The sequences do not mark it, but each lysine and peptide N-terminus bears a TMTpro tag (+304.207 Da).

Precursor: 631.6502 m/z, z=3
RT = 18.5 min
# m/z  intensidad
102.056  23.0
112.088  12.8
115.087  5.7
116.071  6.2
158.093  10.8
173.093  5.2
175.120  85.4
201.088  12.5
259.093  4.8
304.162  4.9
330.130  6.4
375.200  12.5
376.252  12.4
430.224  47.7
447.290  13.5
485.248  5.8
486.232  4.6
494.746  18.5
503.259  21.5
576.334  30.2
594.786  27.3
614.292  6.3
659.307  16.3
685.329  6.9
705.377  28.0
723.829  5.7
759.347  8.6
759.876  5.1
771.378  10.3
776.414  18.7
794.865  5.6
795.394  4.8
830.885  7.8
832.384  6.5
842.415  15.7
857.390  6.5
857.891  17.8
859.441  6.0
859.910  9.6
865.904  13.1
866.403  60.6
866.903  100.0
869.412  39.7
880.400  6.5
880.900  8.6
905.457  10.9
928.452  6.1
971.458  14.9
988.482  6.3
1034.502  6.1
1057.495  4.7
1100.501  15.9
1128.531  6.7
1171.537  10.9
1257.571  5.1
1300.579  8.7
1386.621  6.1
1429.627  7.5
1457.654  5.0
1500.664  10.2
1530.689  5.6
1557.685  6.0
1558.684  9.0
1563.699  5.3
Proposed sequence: AAEEAEEAREQAER
Match confidence: high
Chemical formula: C70[13C]7H126N22[15N]2O31 | Precursor error: +4.8 ppm | Backbone bonds with an ion: 11 of 13 | Source protein: Plectin (Plec, Q9QXS1) | Taxon: Mus musculus | Precursor neutral mass: 1891.929 Da | Order taken from the database: A8-E10
Marked peaks: 175.120 (y1); 304.162 (y2); 375.200 (y3); 503.259 (y4); 859.441 (y7); 430.224 (y7++); 988.482 (y8); 494.746 (y8++); 594.786 (y10++); 659.307 (y11++); 723.829 (y12++); 759.347 (y13++); 376.252 (b1); 447.290 (b2); 576.334 (b3); 705.377 (b4); 776.414 (b5); 905.457 (b6); 1034.502 (b7); 759.876 (b11++); 795.394 (b12++); 859.910 (b13++); 158.093 (y1-NH3); 485.248 (y4-H2O); 486.232 (y4-NH3); 614.292 (y5-H2O); 771.378 (y6-NH3); 842.415 (y7-NH3); 971.458 (y8-NH3); 1100.501 (y9-NH3); 1171.537 (y10-NH3); 1300.579 (y11-NH3); 1429.627 (y12-NH3); 1500.664 (y13-NH3); 173.093 (int(AE-CO)); 201.088 (int(AE)); 259.093 (int(EE)); 330.130 (int(AEE)); 102.056 (E immonium); 112.088 (R-NH3 immonium)

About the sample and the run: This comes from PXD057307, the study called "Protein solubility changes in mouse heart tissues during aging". This one is from Mus musculus. Recorded for this sample: material: heart tissue; fraction: 40. Protease used: trypsin. These are HCD spectra acquired on Q Exactive HF.